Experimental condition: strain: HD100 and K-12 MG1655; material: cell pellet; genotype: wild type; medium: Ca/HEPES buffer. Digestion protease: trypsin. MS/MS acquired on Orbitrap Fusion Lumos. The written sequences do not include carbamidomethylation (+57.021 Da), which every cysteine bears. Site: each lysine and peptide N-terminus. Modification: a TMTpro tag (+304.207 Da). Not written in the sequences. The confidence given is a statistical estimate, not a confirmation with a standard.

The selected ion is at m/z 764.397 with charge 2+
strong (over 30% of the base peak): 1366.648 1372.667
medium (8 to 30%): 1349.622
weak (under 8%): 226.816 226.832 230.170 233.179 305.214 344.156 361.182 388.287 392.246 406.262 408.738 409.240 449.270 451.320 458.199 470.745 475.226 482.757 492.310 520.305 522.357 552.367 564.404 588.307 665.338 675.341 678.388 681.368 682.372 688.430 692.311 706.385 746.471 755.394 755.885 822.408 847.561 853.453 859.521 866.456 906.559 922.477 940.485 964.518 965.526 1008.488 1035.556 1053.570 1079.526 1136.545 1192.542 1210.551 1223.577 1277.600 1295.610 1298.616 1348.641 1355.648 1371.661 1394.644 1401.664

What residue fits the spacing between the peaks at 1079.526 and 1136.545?
Measured gap 57.019 versus residue mass 57.021: a match to glycine (G).

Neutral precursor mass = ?
Mass (neutral) 1526.779 Da, computed as (m/z − 1.00728) × 2.

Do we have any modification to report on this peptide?
No, there is none to report.

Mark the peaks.
y3 +GER at 361.18, y4 +N at 475.23, y5 +I at 588.31, y6 +S at 675.34, y7 +F at 822.41, y8 +W at 1008.49, y9 +A at 1079.53, y10 +G at 1136.55, b1 +S at 392.25, b2 +G at 449.27, b3 +A at 520.31, b4 +W at 706.39, b5 +F at 853.45, b6 +S at 940.49, b7 +I at 1053.57, y3-NH3 at 344.16, y4-NH3 at 458.20, b6-H2O at 922.48, b7-H2O at 1035.56, a3 at 492.31, a4 at 678.39, p-H2O 2+ at 755.39, p-NH3 2+ at 755.89, tag ion at 305.21

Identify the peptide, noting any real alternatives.
#1 SGAWFSINGER (prob. 99%)

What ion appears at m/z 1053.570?
The peak at m/z 1053.570 is assigned to b7, which represents the first 7 residues (SGAWFSI), charge 1+.